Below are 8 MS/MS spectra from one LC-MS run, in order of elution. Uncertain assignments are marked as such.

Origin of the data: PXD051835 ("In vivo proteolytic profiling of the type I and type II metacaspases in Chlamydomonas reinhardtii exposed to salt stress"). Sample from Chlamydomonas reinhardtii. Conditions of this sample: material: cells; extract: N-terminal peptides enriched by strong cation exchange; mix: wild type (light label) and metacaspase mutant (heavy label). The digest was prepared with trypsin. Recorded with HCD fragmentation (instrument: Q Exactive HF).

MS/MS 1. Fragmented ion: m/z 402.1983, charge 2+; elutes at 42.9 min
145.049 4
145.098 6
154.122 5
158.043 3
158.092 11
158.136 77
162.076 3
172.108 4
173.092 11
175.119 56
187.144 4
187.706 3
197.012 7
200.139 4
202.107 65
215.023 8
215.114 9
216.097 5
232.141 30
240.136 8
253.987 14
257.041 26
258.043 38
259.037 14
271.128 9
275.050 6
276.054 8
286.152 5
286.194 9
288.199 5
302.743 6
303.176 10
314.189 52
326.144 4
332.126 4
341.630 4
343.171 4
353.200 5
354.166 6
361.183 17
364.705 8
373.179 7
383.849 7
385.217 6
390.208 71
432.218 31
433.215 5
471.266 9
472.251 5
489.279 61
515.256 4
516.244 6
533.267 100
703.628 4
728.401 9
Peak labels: nothing assigned
Peptide candidates: no reliable match

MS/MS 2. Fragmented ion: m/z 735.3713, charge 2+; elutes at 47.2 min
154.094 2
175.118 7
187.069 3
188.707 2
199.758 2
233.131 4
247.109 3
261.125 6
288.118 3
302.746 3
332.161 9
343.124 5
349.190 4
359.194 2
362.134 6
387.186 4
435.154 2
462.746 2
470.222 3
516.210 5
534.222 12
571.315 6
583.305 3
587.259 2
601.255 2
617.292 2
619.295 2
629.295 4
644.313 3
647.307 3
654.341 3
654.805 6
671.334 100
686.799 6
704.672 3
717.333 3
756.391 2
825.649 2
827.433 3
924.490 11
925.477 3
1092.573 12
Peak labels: nothing assigned
Peptide candidates: no peptide assigned

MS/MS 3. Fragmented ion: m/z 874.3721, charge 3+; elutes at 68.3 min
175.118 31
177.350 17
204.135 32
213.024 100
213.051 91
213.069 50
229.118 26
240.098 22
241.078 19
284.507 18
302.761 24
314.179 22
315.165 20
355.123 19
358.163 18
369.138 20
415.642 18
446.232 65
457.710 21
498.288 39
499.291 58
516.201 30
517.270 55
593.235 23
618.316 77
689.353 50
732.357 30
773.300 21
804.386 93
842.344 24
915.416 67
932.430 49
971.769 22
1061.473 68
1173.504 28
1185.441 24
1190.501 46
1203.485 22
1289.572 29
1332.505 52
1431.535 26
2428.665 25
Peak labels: 204.135 = y2 +GK | 446.232 = y4 +NQ | 517.270 = y5 +A | 618.316 = y6 +T | 689.353 = y7 +A | 804.386 = y8 +D | 932.430 = y9 +Q | 1061.473 = y10 +E | 1190.501 = y11 +E | 1289.572 = y12 +V | 516.201 = b6 | 773.300 = b9 +GAE | 1203.485 = b13 | 1332.505 = b14 +E | 314.179 = y3-H2O | 315.165 = y3-NH3 | 915.416 = y9-NH3 | 457.710 = y9-H2O(2+) | 1173.504 = y11-NH3 | 1185.441 = b13-H2O | 229.118 = internal-EV
Peptide candidates:
1. SGQGDAGAEEETAEVEEQDATANQGK, probability 90%
Elemental formula: C102H161N31O50 | Calculated mass: 2620.1009 Da | Cleavages seen: 13 of 25

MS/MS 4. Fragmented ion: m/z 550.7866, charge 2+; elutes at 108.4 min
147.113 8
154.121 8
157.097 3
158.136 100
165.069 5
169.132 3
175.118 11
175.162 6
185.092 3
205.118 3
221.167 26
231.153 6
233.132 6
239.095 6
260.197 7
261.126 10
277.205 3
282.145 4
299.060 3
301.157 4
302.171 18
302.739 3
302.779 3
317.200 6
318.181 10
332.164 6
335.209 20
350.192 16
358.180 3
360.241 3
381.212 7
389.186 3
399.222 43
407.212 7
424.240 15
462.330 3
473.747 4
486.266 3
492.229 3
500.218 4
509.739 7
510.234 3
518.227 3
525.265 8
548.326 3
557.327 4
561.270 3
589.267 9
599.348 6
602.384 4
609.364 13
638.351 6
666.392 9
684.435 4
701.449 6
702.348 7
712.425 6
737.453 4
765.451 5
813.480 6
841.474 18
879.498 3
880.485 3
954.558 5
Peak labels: 205.118 = y2 +SV | 302.171 = y3 +P | 399.222 = y4 +P | 261.126 = b2 +M[Oxidation]L | 332.164 = b3 +A | 518.227 = b5 +EG | 589.267 = b6 +A | 702.348 = b7 +L | 381.212 = y4-H2O | 500.218 = b5-H2O | 525.265 = b6-CH4SO | 638.351 = b7-CH4SO | 233.132 = a2 | 561.270 = a6 | 282.145 = internal-PPS
Peptide candidates:
1. M[Oxidation]LAEGALPPSV, probability 95%
Elemental formula: C48H81N11O16S | Calculated mass: 1099.5583 Da | Cleavages seen: 7 of 10

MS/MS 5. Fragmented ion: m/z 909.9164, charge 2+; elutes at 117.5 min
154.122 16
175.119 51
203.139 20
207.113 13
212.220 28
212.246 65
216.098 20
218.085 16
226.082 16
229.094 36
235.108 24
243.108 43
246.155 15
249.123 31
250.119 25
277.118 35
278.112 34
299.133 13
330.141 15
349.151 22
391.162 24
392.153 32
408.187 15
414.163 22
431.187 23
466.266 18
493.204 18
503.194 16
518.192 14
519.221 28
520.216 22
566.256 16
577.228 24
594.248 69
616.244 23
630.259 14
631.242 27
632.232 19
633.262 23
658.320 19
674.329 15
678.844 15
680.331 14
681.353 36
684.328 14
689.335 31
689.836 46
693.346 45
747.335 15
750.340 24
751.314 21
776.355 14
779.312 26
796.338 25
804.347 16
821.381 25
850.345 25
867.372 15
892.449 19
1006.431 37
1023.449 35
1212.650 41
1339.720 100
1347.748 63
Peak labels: nothing assigned
Peptide candidates: none found

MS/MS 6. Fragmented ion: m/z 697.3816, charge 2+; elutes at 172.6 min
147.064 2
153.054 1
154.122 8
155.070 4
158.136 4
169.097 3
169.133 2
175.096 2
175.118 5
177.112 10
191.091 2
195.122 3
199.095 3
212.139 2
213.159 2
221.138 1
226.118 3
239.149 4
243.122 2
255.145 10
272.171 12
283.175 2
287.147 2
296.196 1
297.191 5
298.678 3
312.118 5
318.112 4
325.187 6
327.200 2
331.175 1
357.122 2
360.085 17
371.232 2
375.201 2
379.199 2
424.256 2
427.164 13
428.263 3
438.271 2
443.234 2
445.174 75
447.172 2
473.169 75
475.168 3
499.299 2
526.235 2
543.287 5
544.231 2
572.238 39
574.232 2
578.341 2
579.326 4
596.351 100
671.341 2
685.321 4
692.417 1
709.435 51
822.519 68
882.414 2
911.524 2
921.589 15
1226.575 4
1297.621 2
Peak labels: nothing assigned
Peptide candidates: no reliable match

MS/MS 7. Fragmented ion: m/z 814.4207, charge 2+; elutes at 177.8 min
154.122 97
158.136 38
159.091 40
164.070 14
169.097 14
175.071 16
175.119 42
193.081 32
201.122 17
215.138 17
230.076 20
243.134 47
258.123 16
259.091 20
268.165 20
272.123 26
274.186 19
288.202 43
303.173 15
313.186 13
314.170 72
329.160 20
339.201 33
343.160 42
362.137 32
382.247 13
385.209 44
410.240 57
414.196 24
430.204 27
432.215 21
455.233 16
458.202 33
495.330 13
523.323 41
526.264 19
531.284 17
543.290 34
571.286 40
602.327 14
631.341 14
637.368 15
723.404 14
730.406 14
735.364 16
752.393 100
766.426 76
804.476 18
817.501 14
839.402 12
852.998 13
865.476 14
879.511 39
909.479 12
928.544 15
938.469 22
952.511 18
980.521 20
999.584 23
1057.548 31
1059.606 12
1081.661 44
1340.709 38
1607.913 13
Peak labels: 193.081 = y2 +SS | 1057.548 = y11 | 243.134 = b2 +IE | 314.170 = b3 +A | 385.209 = b4 +A | 571.286 = b5 +W | 909.479 = b9 | 980.521 = b10 +A | 175.071 = y2-H2O | 215.138 = a2 | 543.290 = a5 | 268.165 = internal-PLG | 272.123 = internal-EAA | 313.186 = internal-LGAA | 329.160 = internal-AAW | 339.201 = internal-PLGA | 343.160 = internal-IND | 410.240 = internal-PLGAA | 414.196 = internal-AIND | 458.202 = internal-EAAW | 523.323 = internal-PLGAAI | 159.091 = immonium W
Peptide candidates:
1. IEAAWPLGAAINDLSS, probability 90%
Elemental formula: C73H114N18O24 | Calculated mass: 1626.8253 Da | Cleavages seen: 7 of 15

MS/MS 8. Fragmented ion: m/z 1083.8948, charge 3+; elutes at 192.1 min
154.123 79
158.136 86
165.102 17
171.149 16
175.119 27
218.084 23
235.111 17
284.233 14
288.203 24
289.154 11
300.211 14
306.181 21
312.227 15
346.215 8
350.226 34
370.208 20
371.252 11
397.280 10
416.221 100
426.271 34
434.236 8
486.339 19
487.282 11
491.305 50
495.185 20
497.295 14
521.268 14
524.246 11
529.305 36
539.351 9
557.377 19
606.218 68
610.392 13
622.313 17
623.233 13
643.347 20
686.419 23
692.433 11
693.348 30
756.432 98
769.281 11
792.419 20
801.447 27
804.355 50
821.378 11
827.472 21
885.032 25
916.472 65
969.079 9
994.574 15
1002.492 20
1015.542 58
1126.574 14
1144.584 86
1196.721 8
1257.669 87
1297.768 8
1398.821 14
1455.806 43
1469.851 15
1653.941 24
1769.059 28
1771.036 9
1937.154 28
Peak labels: nothing assigned
Peptide candidates: no peptide assigned